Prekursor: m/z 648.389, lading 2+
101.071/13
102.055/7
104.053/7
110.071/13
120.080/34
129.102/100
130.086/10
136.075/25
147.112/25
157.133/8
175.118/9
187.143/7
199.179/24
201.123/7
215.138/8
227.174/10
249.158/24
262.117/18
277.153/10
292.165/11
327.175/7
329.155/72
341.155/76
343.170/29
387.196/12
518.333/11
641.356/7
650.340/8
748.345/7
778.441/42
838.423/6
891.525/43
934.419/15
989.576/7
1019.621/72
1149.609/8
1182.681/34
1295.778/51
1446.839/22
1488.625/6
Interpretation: IYKIGQGYLIK (confident)
Theoretical neutral mass: 1294.7649 Da; Intensity explained: 45%; Precursor neutral mass: 1294.763 Da; Order taken from the database: G5-I10
Assigned peaks:
y1-18	129.102
y9	1019.621
y8	891.525
y7	778.441
y10	1182.681
immonium Y	136.075
y1	147.112
a2	249.158
immonium Q	101.071
b4	518.333
b2	277.153
y1-17	130.086

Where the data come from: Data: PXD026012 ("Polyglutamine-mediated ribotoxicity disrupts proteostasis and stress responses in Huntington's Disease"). The study's record names Homo sapiens and Mus musculus. The sample: method: HCD, Orbitrap MS/MS peak list (MaxQuant). The protein sample was treated with trypsin for digestion. The software merged each recognised isotope cluster into one peak at charge 1.